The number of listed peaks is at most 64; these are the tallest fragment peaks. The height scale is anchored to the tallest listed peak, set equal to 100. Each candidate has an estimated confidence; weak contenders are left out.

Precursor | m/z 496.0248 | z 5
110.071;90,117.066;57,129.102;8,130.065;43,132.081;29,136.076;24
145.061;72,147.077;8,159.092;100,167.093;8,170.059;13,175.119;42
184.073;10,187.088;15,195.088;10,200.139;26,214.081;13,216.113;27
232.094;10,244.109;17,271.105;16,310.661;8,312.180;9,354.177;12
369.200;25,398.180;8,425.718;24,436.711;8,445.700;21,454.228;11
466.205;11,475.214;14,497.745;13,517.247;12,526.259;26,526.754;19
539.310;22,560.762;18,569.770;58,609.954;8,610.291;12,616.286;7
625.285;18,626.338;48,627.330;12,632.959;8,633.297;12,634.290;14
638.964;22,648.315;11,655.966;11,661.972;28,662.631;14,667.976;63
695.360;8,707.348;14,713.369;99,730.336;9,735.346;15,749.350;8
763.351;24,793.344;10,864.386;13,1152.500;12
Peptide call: SGSGWSSSRGPYESGSGHSSGLGHR, 0.99
Molecular formula: C101H150N36O38
Calculated mass: 2475.0912 Da
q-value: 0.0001
Protein's organism: Homo sapiens
Interpreted peaks: 175.119 y1 | 312.180 y2 | 369.200 y3 | 539.310 y5 | 626.338 y6 | 713.369 y7 | 425.718 y8²⁺ | 454.228 y9²⁺ | 497.745 y10²⁺ | 526.259 y11²⁺ | 569.770 y12²⁺ | 634.290 y13²⁺ | 609.954 y18³⁺ | 638.964 y19³⁺ | 667.976 y20³⁺ | 145.061 b2 | 232.094 b3 | 475.214 b10²⁺ | 695.360 y7-H2O | 517.247 y11-H2O²⁺ | 560.762 y12-H2O²⁺ | 625.285 y13-H2O²⁺ | 214.081 b3-H2O | 271.105 b4-H2O | 466.205 b10-H2O²⁺ | 117.066 a2 | 167.093 internal-GH-CO | 195.088 internal-GH | 216.113 internal-GW-CO | 244.109 internal-GW | 110.071 imm. H | 136.076 imm. Y | 159.092 imm. W | 610.291 y18³⁺ M+1

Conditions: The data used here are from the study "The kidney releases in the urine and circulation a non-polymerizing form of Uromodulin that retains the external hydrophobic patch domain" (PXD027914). The material is from Homo sapiens. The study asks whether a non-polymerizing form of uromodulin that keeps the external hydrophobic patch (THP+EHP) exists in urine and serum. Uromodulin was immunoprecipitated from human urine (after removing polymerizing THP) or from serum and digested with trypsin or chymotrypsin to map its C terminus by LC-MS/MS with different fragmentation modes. Sample conditions: material: urine; method: Orbitrap Exploris 480, FAIMS 3 compensation voltages, 180 min gradient. Protein cleavage by trypsin. Which fragmentation method? HCD.